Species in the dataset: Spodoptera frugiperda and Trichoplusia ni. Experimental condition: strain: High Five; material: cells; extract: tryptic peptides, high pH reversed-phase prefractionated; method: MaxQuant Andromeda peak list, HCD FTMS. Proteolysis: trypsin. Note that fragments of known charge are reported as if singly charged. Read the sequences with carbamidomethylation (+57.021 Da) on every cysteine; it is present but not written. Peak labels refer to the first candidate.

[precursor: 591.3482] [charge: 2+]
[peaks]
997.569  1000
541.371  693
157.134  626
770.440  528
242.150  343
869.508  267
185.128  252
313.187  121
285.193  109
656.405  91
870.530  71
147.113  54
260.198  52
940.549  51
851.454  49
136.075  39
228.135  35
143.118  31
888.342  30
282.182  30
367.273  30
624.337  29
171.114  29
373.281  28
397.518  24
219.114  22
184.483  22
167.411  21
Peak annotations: 147.113 = y1 +K, 260.198 = y2 +L, 373.281 = y3 +L, 541.371 = y5 +PA, 770.440 = y7 +ND, 869.508 = y8 +V, 940.549 = y9 +A, 997.569 = y10 +G, 185.128 = b2 +AL, 242.150 = b3 +G, 313.187 = b4 +A, 157.134 = a2, 285.193 = a4, 143.118 = LG-CO internal, 171.114 = LG internal, 228.135 = GAV internal, 282.182 = PAL internal
Peptide call: ALGAVNDPALLK
Match probability: 0.99
Runners-up: -
Molecular formula: C53H92N14O16 | Precursor mass error: +0.2 ppm | Intensity explained: 91% | Cleavages seen: 8 of 11 | Species: Trichoplusia ni